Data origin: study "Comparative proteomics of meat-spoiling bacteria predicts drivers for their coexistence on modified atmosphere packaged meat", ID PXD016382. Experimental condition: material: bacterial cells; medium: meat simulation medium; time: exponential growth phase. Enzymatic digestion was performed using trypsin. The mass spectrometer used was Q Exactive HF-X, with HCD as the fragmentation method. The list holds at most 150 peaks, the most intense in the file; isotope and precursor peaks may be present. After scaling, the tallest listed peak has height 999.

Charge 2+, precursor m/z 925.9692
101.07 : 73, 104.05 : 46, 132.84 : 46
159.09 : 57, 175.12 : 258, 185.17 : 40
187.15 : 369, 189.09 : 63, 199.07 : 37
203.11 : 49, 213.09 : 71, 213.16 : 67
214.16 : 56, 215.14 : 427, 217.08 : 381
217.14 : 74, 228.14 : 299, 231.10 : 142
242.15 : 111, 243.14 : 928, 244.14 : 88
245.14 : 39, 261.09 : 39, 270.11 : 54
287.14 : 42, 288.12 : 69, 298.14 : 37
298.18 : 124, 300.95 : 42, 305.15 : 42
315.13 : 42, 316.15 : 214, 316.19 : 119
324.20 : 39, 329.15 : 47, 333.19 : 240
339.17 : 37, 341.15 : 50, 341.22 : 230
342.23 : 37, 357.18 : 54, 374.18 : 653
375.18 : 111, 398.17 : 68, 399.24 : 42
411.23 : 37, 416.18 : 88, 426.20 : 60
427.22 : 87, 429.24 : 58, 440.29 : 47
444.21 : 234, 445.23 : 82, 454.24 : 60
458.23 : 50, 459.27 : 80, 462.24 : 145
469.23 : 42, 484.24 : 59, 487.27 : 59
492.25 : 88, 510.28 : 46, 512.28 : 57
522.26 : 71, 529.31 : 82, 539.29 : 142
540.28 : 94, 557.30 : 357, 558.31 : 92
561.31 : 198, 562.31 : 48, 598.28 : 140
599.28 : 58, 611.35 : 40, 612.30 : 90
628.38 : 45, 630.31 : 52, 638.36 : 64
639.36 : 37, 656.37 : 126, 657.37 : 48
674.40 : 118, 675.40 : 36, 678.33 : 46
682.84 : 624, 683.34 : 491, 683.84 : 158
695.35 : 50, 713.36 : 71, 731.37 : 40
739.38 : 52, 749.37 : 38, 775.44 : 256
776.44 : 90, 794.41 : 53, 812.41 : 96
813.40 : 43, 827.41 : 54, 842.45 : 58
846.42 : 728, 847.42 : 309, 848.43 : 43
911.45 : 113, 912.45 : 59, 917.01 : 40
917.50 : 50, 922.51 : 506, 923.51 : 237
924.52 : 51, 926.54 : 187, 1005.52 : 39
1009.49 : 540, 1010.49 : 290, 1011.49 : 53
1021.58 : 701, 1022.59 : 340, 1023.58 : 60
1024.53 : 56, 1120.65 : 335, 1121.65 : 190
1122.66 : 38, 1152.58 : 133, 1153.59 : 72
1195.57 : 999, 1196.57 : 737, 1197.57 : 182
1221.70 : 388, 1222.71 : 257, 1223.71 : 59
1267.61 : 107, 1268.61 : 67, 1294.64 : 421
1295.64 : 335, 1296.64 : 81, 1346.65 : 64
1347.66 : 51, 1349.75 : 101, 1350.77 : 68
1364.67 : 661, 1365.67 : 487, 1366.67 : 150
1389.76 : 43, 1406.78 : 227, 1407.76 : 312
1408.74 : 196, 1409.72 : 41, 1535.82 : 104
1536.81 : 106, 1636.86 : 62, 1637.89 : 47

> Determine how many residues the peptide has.
Its length is 15 residues.

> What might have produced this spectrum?
SEVQLVWYPAWTTDR, very strong

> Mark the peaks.
175.12	y1
492.25	y4
678.33	y5
749.37	y6
846.42	y7
1009.49	y8
1195.57	y9
1294.64	y10
217.08	b2
316.15	b3
444.21	b4
557.30	b5
656.37	b6
842.45	b7
1005.52	b8
695.35	y11-H2O²⁺
199.07	b2-H2O
298.14	b3-H2O
539.29	b5-H2O
540.28	b5-NH3
638.36	b6-H2O
189.09	a2
529.31	a5
628.38	a6
339.17	EVQ-H2O internal
341.22	VQL internal
357.18	EVQ internal
440.29	VQLV internal
562.31	LVWY internal
101.07	immonium Q
159.09	immonium W
342.23	VQL internal isotope
558.31	b5 isotope
657.37	b6 isotope
847.42	y7 isotope
848.43	y7 2nd isotope
1010.49	y8 isotope
1011.49	y8 2nd isotope
1196.57	y9 isotope
1197.57	y9 2nd isotope
1295.64	y10 isotope
1296.64	y10 2nd isotope
Likely co-fragmented peptide: TLTEGQTVVFTIVEGTR (2+, m/z 926.01): b2 215.14, b3 316.19, y3 333.19, y4 462.24, y5 561.31, b6 630.31, y6 674.40, b7 731.37, y7 775.44, y8 922.51, y9 1021.58, y10 1120.65, y11 1221.70, y12 1349.75, y13 1406.78, y15 1636.86